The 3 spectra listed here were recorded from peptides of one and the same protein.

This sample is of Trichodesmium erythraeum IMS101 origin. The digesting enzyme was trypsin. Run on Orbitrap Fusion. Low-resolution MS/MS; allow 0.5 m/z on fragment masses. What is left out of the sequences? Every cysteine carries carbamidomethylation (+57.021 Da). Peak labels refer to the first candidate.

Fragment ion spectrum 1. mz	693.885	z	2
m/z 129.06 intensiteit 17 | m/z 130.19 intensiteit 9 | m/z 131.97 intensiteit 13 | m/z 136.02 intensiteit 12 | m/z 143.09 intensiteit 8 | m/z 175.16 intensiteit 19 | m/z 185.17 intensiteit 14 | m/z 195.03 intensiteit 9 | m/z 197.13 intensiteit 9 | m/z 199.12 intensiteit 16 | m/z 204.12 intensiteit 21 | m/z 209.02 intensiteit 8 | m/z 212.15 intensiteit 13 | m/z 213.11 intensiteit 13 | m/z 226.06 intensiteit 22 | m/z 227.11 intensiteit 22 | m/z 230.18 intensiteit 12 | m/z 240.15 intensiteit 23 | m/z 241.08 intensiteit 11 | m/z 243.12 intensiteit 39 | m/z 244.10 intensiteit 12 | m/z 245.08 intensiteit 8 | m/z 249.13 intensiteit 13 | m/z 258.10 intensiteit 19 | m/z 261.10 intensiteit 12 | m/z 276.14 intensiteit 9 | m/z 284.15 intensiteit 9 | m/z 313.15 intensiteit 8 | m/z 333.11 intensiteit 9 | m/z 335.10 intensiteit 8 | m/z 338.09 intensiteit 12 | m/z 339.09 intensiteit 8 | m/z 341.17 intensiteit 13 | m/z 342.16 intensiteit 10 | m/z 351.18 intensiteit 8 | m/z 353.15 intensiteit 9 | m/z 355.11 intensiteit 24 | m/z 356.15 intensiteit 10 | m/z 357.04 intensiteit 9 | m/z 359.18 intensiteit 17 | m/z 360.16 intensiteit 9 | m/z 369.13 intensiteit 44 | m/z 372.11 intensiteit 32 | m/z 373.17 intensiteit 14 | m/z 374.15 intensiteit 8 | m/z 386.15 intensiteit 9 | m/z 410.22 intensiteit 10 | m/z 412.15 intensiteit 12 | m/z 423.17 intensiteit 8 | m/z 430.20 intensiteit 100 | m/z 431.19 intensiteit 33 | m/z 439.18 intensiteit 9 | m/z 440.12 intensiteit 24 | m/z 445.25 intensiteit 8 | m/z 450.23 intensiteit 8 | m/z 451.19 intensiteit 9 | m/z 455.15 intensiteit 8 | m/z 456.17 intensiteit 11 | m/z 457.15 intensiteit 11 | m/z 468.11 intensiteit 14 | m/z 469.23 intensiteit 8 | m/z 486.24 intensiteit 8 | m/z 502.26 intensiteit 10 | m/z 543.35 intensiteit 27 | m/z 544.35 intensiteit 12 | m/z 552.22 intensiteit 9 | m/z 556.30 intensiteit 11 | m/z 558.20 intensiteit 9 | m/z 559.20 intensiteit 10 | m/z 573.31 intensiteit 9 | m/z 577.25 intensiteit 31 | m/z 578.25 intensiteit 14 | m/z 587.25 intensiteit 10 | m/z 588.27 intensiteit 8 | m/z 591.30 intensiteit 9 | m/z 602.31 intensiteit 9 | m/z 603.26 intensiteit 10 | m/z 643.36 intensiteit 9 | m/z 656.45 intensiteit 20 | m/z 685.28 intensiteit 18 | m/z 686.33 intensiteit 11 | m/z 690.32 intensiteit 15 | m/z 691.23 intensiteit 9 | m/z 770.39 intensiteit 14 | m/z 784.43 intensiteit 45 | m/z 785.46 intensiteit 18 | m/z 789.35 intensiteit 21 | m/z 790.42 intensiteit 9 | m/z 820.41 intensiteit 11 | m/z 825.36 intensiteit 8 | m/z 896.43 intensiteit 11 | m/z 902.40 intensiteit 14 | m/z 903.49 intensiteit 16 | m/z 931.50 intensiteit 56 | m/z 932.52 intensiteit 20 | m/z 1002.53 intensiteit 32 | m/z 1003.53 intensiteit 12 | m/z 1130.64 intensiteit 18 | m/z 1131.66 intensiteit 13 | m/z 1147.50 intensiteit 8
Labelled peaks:
204.12	y2
333.11	y3
430.20	y4
577.25	y5
690.32	y6
789.35	y7
902.40	y8
243.12	b2
372.11	b3
129.06	y1-H2O
412.15	y4-H2O
226.06	b2-NH3
355.11	b3-NH3
468.11	b4-NH3
431.19	y4 isotope
578.25	y5 isotope
790.42	y7 isotope
Sequences that fit:
  NQEILVLFPEGK | 99%

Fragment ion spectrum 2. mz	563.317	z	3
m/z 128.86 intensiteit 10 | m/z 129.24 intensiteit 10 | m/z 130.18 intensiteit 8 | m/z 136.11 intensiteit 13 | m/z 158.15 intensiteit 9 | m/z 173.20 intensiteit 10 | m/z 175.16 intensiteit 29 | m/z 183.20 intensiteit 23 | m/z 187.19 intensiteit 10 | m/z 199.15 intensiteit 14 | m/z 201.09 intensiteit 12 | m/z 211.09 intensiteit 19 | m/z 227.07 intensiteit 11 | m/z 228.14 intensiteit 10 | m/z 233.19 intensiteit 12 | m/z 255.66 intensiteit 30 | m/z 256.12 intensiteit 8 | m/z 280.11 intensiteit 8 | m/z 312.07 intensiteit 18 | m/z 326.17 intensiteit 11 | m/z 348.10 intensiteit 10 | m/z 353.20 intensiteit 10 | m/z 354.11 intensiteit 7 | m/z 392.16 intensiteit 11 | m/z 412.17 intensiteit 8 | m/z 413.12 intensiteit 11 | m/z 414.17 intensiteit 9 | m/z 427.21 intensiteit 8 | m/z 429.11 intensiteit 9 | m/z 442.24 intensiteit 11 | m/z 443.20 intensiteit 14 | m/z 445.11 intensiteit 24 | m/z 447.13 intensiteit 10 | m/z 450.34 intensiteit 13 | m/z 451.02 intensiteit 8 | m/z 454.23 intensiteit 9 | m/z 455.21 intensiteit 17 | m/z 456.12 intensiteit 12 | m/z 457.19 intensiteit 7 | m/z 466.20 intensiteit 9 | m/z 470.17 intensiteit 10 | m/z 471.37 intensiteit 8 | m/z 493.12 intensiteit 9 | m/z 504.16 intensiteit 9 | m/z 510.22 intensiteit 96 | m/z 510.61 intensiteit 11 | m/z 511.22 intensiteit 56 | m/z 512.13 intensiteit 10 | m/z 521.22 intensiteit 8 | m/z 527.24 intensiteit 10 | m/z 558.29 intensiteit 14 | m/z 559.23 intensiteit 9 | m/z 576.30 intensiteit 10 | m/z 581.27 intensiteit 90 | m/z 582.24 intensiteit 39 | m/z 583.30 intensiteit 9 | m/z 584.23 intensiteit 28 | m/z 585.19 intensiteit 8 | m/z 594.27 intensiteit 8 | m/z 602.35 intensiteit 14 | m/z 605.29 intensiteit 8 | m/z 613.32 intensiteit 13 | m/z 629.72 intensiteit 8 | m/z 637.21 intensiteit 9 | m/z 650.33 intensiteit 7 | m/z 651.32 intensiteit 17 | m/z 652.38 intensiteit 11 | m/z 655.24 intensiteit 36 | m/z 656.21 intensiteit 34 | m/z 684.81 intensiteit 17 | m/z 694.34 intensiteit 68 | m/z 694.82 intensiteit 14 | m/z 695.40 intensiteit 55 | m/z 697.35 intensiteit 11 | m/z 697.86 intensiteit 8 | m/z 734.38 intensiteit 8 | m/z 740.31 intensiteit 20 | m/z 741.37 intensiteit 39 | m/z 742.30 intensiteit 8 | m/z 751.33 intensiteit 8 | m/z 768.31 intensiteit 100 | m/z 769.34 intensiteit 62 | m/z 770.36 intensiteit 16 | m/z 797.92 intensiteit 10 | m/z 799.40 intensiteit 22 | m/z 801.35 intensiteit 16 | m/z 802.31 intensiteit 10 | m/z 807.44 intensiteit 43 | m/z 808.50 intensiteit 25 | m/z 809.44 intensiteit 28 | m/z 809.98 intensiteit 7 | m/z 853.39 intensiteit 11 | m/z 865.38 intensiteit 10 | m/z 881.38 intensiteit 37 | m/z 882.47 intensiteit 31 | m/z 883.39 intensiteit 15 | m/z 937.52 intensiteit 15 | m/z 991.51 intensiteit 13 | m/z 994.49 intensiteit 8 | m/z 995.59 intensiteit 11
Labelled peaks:
175.16	y1
312.07	y2
413.12	y3
510.22	y4
255.66	y4^2
581.27	y5
694.34	y6
807.44	y7
991.51	y9
211.09	b2
697.35	b6
768.31	b7
881.38	b8
994.49	b9
582.24	y5 isotope
769.34	b7 isotope
808.50	y7 isotope
Sequences that fit:
  IPIDEEAIILAPTHR | 99%

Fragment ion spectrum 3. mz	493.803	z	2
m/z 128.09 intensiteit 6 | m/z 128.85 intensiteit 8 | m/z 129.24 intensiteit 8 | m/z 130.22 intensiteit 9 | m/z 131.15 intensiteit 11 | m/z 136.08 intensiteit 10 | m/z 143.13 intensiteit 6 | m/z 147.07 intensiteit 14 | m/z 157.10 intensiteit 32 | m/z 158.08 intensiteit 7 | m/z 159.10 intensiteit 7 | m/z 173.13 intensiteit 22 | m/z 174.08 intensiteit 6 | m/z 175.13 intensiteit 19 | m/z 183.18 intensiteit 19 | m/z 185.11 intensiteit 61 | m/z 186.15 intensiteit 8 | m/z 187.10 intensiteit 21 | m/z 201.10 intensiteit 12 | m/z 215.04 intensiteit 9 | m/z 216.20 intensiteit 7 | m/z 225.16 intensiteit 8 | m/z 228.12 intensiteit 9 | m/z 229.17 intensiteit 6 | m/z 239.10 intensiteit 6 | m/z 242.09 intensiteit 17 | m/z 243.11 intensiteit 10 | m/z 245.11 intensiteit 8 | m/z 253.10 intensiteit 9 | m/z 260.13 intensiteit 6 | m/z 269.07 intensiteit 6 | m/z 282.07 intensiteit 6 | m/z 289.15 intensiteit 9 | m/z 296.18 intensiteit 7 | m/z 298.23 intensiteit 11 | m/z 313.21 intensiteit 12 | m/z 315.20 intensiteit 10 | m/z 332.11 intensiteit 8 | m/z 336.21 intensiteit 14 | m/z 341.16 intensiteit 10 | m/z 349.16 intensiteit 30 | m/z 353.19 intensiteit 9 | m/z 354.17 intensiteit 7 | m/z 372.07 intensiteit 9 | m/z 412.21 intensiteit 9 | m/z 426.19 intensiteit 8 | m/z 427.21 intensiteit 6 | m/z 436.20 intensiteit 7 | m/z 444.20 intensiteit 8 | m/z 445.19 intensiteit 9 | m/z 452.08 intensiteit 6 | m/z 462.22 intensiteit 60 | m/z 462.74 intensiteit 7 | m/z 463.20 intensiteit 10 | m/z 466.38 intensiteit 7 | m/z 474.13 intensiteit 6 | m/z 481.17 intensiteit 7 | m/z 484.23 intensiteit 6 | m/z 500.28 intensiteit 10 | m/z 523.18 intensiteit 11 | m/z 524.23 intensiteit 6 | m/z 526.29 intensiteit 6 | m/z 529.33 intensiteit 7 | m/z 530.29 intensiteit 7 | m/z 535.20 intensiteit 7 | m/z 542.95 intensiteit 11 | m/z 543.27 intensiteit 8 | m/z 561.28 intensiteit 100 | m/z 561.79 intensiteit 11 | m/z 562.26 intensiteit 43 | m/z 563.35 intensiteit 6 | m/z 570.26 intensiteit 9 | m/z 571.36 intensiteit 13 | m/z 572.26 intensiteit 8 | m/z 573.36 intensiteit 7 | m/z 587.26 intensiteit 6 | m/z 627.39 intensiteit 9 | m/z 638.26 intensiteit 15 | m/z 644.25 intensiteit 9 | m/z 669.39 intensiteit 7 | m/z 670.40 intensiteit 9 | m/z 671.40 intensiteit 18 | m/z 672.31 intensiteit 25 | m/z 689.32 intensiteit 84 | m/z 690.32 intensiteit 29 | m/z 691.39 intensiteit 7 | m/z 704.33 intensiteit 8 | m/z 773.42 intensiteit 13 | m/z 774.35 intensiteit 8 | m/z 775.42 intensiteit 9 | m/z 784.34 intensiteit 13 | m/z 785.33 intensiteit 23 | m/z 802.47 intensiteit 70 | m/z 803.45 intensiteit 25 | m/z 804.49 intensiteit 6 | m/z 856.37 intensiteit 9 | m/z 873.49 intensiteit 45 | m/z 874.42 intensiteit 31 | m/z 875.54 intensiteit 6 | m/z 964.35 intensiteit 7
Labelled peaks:
175.13	y1
349.16	y3
462.22	y4
561.28	y5
689.32	y6
802.47	y7
873.49	y8
185.11	b2
298.23	b3
426.19	b4
245.11	y2-NH3
332.11	y3-NH3
444.20	y4-H2O
445.19	y4-NH3
543.27	y5-H2O
671.40	y6-H2O
672.31	y6-NH3
157.10	a2 or y1-H2O
690.32	y6 isotope
803.45	y7 isotope
874.42	y8 isotope
Sequences that fit:
  IALQVISSR | 99%

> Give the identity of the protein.
Phospholipid/glycerol acyltransferase (Tery_2597, Q111N0).

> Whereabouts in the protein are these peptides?
IPIDEEAIILAPTHR (51-65), NQEILVLFPEGK (129-140), IALQVISSR (158-166).

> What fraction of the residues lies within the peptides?
36 of the 233 residues, or 15%.